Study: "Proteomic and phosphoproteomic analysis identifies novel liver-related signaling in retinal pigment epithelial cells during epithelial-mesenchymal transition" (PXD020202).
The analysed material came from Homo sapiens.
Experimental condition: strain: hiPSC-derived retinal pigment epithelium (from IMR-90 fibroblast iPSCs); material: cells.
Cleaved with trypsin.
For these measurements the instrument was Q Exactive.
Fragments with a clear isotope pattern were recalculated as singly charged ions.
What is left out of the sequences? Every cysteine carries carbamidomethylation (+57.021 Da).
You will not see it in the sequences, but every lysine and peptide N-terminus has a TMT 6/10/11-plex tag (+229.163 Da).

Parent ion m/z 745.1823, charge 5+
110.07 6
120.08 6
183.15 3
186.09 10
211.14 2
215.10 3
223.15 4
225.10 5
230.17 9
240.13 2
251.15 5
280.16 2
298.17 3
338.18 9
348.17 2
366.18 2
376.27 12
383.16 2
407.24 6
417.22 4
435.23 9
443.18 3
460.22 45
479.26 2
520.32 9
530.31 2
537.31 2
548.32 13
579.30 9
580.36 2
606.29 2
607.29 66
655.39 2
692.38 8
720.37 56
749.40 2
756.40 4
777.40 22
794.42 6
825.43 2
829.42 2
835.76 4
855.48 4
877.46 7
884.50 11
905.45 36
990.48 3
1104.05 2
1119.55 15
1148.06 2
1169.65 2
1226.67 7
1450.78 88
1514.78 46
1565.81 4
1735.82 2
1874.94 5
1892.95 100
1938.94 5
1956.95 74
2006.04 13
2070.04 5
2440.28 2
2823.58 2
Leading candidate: DDFLGQVDVPLSHLPTEDPTM[+15.9949]ERPYTFK
Probability correct: 0.90
Error: +0.0 ppm | Intensity explained: 90% | Bond coverage: 13 of 27 | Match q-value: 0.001 | Observed mass: 3720.875 Da | Stretches of unproven order: D1-D2, V7-D8, V9-S12, P15-D18, P19-M21, E22-R23, P24-F27
Fragment matches:
1892.95,y14-CH4SO+
1450.78,y10-CH4SO+
1956.95,y14+
607.29,b3+
720.37,b4+
1514.78,y10+
460.22,b2+
905.45,b6+
777.40,b5+
1119.55,b8+
548.32,int PLSHL
2006.04,y15-CH4SO+
376.27,y1+
884.50,y5+
186.09,int GQ
338.18,int LSH
230.17,cleaved tag
579.30,a3+
435.23,int PLSH
692.38,a4+
877.46,a6+
120.08,immonium F
110.07,immonium H
251.15,int HL
1938.94,y14-H2O+
225.10,int SH
2070.04,y15+
223.15,int HL-CO
417.22,int RPY
1565.81,y11-CH4SO+
298.17,int PLS
215.10,int VD
443.18,int PTED
183.15,int PL-CO
211.14,int PL
280.16,int PLS-H2O
1169.65,y7+
1104.05,y16++
749.40,a5+